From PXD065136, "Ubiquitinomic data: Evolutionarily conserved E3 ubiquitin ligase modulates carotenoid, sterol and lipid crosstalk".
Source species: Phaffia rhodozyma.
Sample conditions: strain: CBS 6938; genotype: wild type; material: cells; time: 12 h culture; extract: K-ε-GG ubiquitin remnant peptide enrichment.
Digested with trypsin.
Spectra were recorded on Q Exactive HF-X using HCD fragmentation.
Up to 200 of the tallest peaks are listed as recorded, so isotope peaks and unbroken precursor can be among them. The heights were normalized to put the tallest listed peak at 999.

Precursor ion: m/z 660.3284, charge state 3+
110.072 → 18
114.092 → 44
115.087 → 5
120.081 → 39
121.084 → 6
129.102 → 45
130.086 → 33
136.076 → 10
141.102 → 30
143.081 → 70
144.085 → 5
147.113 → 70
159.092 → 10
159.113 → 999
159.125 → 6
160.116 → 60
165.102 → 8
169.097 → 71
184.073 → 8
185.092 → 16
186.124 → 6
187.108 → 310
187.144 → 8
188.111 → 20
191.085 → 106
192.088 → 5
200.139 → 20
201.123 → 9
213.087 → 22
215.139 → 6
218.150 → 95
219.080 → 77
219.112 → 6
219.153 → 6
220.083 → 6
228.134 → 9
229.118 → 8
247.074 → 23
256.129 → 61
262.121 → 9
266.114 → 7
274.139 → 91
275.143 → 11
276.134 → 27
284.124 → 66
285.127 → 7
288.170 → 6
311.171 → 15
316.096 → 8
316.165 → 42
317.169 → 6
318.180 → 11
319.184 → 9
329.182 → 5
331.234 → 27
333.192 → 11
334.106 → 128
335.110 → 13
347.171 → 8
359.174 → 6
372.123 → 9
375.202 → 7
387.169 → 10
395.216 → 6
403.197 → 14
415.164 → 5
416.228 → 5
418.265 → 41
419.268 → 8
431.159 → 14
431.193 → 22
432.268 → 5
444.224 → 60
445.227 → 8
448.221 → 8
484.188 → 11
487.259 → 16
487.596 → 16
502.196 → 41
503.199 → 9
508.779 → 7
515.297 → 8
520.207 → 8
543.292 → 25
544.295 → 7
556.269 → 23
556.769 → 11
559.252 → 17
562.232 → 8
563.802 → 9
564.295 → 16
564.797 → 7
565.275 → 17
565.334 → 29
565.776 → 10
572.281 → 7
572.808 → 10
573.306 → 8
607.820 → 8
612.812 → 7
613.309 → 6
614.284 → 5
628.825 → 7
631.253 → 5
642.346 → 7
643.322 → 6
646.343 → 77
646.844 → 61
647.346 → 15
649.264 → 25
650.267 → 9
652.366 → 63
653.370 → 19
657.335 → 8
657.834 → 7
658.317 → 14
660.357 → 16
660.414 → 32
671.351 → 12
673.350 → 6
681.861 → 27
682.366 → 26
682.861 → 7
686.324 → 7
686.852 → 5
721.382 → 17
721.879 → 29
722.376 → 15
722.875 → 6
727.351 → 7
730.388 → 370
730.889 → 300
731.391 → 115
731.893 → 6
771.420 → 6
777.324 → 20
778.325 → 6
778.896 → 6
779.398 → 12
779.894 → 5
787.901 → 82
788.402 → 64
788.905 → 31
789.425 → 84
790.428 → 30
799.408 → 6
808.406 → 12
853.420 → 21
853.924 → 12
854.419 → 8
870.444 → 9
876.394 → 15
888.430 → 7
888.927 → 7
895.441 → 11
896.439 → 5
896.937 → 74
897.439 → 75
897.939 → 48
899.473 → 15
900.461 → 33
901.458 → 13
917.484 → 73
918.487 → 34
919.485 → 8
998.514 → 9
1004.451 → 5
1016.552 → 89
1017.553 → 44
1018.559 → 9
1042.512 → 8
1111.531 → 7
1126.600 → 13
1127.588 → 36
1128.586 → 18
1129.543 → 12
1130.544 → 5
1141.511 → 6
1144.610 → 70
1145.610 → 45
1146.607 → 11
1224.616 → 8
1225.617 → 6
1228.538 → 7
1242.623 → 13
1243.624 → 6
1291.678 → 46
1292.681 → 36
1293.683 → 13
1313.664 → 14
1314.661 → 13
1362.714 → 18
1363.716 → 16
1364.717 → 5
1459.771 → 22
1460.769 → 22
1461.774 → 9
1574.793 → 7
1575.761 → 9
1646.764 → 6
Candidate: SVSMDPAFQVQHSFSLAK (prob. 99%)
Modifications: none
Formula: C88H135N23O27S
Calculated mass: 1977.9618 Da
Precursor mass error: +0.8 ppm
Share of listed intensity explained: 85%
Source protein: Translocase of outer mitochondrial membrane complex, subunit TOM40 (A0A0F7SJ14)
Protein positions: 88-105
Ion assignments: 147.113 y_1, 218.150 y_2, 331.234 y_3, 418.265 y_4, 565.334 y_5, 652.366 y_6, 789.425 y_7, 395.216 y_7++, 917.484 y_8, 1016.552 y_9, 508.779 y_9++, 1144.610 y_10, 572.808 y_10++, 1291.678 y_11, 646.343 y_11++, 1362.714 y_12, 681.861 y_12++, 1459.771 y_13, 730.388 y_13++, 1574.793 y_14, 787.901 y_14++, 853.420 y_15++, 896.937 y_16++, 187.108 b_2, 274.139 b_3, 520.207 b_5, 129.102 y_1-H2O, 130.086 y_1-NH3, 200.139 y_2-H2O, 201.123 y_2-NH3, 771.420 y_7-H2O, 899.473 y_8-H2O, 900.461 y_8-NH3, 1126.600 y_10-H2O, 1127.588 y_10-NH3, 563.802 y_10-H2O++, 564.295 y_10-NH3++, 673.350 y_12-NH3++, 721.382 y_13-H2O++, 721.879 y_13-NH3++, 778.896 y_14-H2O++, 888.430 y_16-NH3++, 169.097 b_2-H2O, 256.129 b_3-H2O, 387.169 b_4-H2O, 502.196 b_5-H2O, 159.113 a_2, 185.092 int(DP-CO), 191.085 int(SM-CO), 213.087 int(DP), 219.080 int(SM), 219.112 int(AF), 228.134 int(QV), 247.074 int(MD), 276.134 int(FQ), 284.124 int(DPA), 316.096 int(SMD-H2O), 316.165 int(PAF), 334.106 int(SMD), 347.171 int(AFQ), 375.202 int(FQV), 415.164 int(MDPA), 431.159 int(SMDP), 431.193 int(DPAF), 444.224 int(PAFQ), 543.292 int(PAFQV), 671.351 int(PAFQVQ), 110.072 imm(H), 120.081 imm(F), 121.084 imm(F) M+1, 160.116 a_2 M+1, 188.111 b_2 M+1, 192.088 int(SM-CO) M+1, 219.153 y_2 M+1, 220.083 int(SM) M+1, 275.143 b_3 M+1, 285.127 int(DPA) M+1, 317.169 int(PAF) M+1, 335.110 int(SMD) M+1, 419.268 y_4 M+1, 445.227 int(PAFQ) M+1, 503.199 b_5-H2O M+1, 544.295 int(PAFQV) M+1, 564.797 y_10-NH3++ M+1, 573.306 y_10++ M+1, 646.844 y_11++ M+1, 647.346 y_11++ M+2, 653.370 y_6 M+1, 682.366 y_12++ M+1, 722.376 y_13-NH3++ M+1, 722.875 y_13-NH3++ M+2, 730.889 y_13++ M+1, 731.391 y_13++ M+2, 731.893 y_13++ M+3, 788.402 y_14++ M+1, 788.905 y_14++ M+2, 790.428 y_7 M+1, 853.924 y_15++ M+1, 854.419 y_15++ M+2, 888.927 y_16-NH3++ M+1, 897.439 y_16++ M+1, 897.939 y_16++ M+2, 901.458 y_8-NH3 M+1, 918.487 y_8 M+1, 919.485 y_8 M+2, 1017.553 y_9 M+1, 1018.559 y_9 M+2, 1128.586 y_10-NH3 M+1, 1145.610 y_10 M+1, 1146.607 y_10 M+2, 1292.681 y_11 M+1, 1293.683 y_11 M+2, 1363.716 y_12 M+1, 1364.717 y_12 M+2, 1460.769 y_13 M+1, 1461.774 y_13 M+2